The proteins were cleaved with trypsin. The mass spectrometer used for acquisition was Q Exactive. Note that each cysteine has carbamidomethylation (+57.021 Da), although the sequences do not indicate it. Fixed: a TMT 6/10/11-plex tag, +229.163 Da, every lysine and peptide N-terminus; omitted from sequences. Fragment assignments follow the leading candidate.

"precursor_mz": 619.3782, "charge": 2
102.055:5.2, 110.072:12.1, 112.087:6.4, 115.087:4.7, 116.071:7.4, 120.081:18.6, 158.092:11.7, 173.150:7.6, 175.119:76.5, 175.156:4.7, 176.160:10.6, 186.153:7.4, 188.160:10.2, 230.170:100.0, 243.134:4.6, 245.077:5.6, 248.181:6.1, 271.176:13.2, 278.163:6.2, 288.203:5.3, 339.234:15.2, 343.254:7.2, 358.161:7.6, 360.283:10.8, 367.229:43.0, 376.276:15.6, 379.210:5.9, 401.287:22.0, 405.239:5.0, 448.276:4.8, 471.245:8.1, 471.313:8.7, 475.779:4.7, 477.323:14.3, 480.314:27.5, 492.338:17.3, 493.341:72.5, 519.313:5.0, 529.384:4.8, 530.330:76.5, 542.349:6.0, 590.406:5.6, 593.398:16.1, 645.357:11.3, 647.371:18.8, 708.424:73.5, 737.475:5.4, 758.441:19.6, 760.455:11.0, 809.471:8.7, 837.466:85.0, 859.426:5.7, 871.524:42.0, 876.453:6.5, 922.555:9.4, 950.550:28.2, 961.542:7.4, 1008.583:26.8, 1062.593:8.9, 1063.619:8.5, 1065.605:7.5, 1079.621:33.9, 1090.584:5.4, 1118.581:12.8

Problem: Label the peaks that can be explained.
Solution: {"175.12": "y(1) +R", "288.20": "y(2) +I", "401.29": "y(3) +L", "530.33": "y(4) +E", "645.36": "y(5) +D", "758.44": "y(6) +L", "871.52": "y(7) +L", "367.23": "b(1) +H", "480.31": "b(2) +L", "593.40": "b(3) +L", "708.42": "b(4) +D", "837.47": "b(5) +E", "950.55": "b(6) +L", "475.78": "b(6)++", "158.09": "y(1)-NH3", "271.18": "y(2)-NH3", "339.23": "a(1)", "809.47": "a(5)", "922.56": "a(6)", "243.13": "int(EL)", "245.08": "int(DE)", "358.16": "int(LDE)", "471.25": "int(LLDE)", "102.06": "imm(E)", "110.07": "imm(H)", "112.09": "imm(R-NH3)", "230.17": "cleaved tag"}

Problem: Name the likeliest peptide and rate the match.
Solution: {"HLLDELIR": 0.99}

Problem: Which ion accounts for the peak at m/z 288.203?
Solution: The ion y(2) accounts for m/z 288.203: the last 2 residues (IR), charge 1+.

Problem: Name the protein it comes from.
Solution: Na+/H+ antiporter (nhaK_2, A0A8G2I1Y4), residues 656 to 663 (shared; other genes: 10).

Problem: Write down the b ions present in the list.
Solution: b1, b2, b3, b4, b5 and b6.

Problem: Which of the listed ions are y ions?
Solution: y1, y2, y3, y4, y5, y6 and y7.